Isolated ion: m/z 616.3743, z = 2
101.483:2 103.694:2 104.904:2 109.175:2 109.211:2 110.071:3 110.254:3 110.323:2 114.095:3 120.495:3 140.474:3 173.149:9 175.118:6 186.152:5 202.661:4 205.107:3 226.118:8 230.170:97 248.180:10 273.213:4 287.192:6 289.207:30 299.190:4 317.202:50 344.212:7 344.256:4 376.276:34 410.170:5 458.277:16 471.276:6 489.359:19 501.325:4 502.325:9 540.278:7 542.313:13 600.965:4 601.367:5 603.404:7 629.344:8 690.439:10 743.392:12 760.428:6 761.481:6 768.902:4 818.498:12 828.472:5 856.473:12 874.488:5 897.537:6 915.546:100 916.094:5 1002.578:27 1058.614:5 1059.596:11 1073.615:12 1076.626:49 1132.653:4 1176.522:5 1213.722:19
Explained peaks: 376.276 is y1 | 489.359 is y2 | 603.404 is y3 | 690.439 is y4 | 818.498 is y6 | 915.546 is y7 | 458.277 is y7++ | 317.202 is b1 | 471.276 is b3 | 542.313 is b4 | 629.344 is b5 | 743.392 is b6 | 856.473 is b7 | 897.537 is y7-H2O | 289.207 is a1 | 828.472 is a7 | 226.118 is int. PGA | 540.278 is int. PGASNL | 230.170 is cleaved tag
ID: (+229.16)-SPGASNLK(+229.16)
ID confidence: confident
Also possible: nothing close
Chemical formula: C48[13C]8H96N12[15N]2O16
Precursor mass error: +0.2 ppm
Matched intensity: 62%
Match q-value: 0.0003
Source protein: Nuclear factor NF-kappa-B p100 subunit (NFKB2, A0A8P0SF42)
Measured neutral mass: 1230.734 Da

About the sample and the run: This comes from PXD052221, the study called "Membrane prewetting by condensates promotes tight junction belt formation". Sample source (organism): Canis lupus familiaris. Time-resolved APEX2 proximity proteomics of ZO-1 in MDCK-II cells after a calcium switch, to follow how tight junction composition changes during belt assembly. Samples are compared with the calcium-depleted state (time zero) using TMT10plex labelling. Sample details: strain: MDCK-II. Proteins were proteolysed with trypsin. Instrument of acquisition: Orbitrap Fusion Lumos.